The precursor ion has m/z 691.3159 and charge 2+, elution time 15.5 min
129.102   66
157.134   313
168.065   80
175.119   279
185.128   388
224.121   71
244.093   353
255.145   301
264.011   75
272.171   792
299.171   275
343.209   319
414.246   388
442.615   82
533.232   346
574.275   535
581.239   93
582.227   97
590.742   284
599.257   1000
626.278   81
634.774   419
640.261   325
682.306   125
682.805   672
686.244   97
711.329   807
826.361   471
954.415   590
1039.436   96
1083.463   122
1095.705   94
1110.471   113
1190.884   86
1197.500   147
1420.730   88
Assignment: LANEQDHC(+57.02)AAPR, near certain, 99%
Molecular formula: C55H88N20O20S; Intensity explained: 86%; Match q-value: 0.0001; Species: Macaca mulatta; Neutral mass: 1380.617 Da
What each peak is:
157.134  a2
175.119  y1
185.128  b2
244.093  internal NE
255.145  y2-17
272.171  y2
299.171  b3
343.209  y3
414.246  y4
533.232  y9-18^2+
574.275  y5
590.742  y10-17^2+
599.257  y10^2+
634.774  y11^2+
682.306  parent-18^2+
682.805  parent-17^2+
711.329  y6
826.361  y7
954.415  y8
1083.463  y9
1110.471  b10
1197.500  y10

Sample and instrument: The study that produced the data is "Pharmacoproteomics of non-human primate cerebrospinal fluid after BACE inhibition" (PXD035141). In terms of species, the sample is from Macaca mulatta. Sample details: material: cerebrospinal fluid. Cleaved with trypsin. MS/MS on Q Exactive, fragmentation by HCD.